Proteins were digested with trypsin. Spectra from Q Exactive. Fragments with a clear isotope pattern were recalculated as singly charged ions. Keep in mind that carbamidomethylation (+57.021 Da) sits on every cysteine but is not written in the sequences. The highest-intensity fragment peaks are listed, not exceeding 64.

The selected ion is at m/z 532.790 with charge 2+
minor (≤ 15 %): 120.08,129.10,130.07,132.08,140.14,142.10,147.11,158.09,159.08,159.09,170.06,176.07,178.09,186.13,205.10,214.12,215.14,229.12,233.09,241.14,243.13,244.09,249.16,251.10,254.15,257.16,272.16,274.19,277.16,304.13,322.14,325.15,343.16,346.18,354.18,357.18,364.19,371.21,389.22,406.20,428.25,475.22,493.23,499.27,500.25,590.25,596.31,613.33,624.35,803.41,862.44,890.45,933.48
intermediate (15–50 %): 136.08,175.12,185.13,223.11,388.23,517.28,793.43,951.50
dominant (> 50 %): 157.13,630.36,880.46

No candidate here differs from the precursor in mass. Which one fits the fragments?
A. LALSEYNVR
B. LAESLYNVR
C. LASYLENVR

The answer is C.

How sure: confident, 99%
Peak identities: imm Y at 136.08, a2 at 157.13, y1-NH3 at 158.09, AS internal at 159.08, y1 at 175.12, b2 at 185.13, NV-CO internal at 186.13, NV internal at 214.12, LE-CO internal at 215.14, SY-CO internal at 223.11, SY-H2O internal at 233.09, LE internal at 243.13, EN internal at 244.09, YL-CO internal at 249.16, SY internal at 251.10, b3-H2O at 254.15, y2-NH3 at 257.16, b3 at 272.16, y2 at 274.19, YL internal at 277.16, ASY-H2O internal at 304.13, ASY internal at 322.14, ENV-H2O internal at 325.15, ENV internal at 343.16, SYL-H2O internal at 346.18, LEN internal at 357.18, SYL internal at 364.19, y3-NH3 at 371.21, y3 at 388.23, YLE internal at 406.20, SYLE internal at 493.23, y4-H2O at 499.27, y4-NH3 at 500.25, y4 at 517.28, y5-NH3 at 613.33, y5 at 630.36, y6 at 793.43, y7-H2O at 862.44, y7 at 880.46, y8-H2O at 933.48, y8 at 951.50